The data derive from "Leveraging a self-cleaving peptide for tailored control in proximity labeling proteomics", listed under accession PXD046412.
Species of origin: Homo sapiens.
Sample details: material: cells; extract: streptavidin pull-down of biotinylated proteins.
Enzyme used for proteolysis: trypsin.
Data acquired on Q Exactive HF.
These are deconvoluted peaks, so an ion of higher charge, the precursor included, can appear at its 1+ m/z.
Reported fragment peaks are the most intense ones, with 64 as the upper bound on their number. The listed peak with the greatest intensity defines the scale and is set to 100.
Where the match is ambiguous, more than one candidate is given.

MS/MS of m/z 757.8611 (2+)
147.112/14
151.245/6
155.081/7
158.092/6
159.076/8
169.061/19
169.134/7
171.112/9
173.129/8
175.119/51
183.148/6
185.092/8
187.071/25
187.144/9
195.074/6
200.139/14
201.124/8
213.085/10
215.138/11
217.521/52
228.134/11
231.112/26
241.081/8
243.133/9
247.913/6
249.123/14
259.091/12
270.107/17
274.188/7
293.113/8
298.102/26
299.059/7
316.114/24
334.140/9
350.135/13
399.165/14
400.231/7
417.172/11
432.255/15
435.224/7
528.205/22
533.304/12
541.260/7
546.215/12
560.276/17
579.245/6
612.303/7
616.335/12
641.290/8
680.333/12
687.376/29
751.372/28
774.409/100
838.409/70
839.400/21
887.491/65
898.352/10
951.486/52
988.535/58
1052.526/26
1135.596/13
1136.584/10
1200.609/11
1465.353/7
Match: EGEFTLSAM[+15.9949]TSGIR
Probability correct: 99%
PTMs: oxidation on M9; Chemical formula: C63H103N17O24S; Monoisotopic mass: 1513.7083 Da; Mass error: -0.4 ppm; Share of listed intensity explained: 57%; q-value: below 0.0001; From protein: Myosin phosphatase Rho-interacting protein (MPRIP, Q6WCQ1); Organism: Homo sapiens
Marked peaks:
y_1-NH3	158.092
a_2	159.076
b_2-H2O	169.061
y_1	175.119
b_2	187.071
b_3-H2O	298.102
b_3	316.114
GEF internal	334.140
y_4	432.255
y_5	533.304
b_5-H2O	546.215
y_6-CH4SO	616.335
y_6	680.333
y_7-CH4SO	687.376
y_7	751.372
y_8-CH4SO	774.409
y_8	838.409
y_9-CH4SO	887.491
y_9	951.486
y_10-CH4SO	988.535
y_10	1052.526